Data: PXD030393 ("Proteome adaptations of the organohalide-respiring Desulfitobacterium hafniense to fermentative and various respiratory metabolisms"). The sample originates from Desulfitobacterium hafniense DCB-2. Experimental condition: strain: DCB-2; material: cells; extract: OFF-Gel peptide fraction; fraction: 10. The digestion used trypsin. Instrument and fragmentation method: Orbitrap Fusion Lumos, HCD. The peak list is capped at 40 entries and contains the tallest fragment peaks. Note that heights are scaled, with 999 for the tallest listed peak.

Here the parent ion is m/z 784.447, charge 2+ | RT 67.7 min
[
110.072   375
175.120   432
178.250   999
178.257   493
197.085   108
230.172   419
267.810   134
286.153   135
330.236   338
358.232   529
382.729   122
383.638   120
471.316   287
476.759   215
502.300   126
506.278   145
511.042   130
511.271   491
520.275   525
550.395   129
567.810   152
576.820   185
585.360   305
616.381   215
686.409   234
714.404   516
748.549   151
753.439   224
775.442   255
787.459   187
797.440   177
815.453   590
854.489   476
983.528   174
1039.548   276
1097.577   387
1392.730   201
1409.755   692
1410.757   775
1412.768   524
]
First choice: [TMT6plex]-GALNETHSILQR
Estimated probability: 99%
Modifications: a TMT 6/10/11-plex tag on the N-terminus
Elemental formula: C64[13C]4H115N20[15N]O21
Calculated mass: 1566.8681 Da
Explained intensity: 63%
Bond coverage: 9 of 11
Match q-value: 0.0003
Source protein: Flagellin (Dhaf_4189, B8FTV4)
Residues: 78-89
Measured neutral mass: 1566.879 Da
Cleavage: one end was not made by the enzyme
Ions assigned:
m/z 175.12: y1
m/z 616.38: y5
m/z 753.44: y6
m/z 854.49: y7
m/z 983.53: y8
m/z 1097.58: y9
m/z 358.23: b2
m/z 471.32: b3
m/z 585.36: b4
m/z 714.40: b5
m/z 815.45: b6
m/z 476.76: b7(2+)
m/z 1039.55: b8
m/z 520.28: b8(2+)
m/z 576.82: b9(2+)
m/z 286.15: y2-NH3
m/z 797.44: b6-H2O
m/z 511.27: b8-H2O(2+)
m/z 567.81: b9-H2O(2+)
m/z 330.24: a2
m/z 686.41: a5
m/z 787.46: a6
m/z 775.44: p-H2O(2+)
m/z 110.07: Imm-H
m/z 230.17: tag ion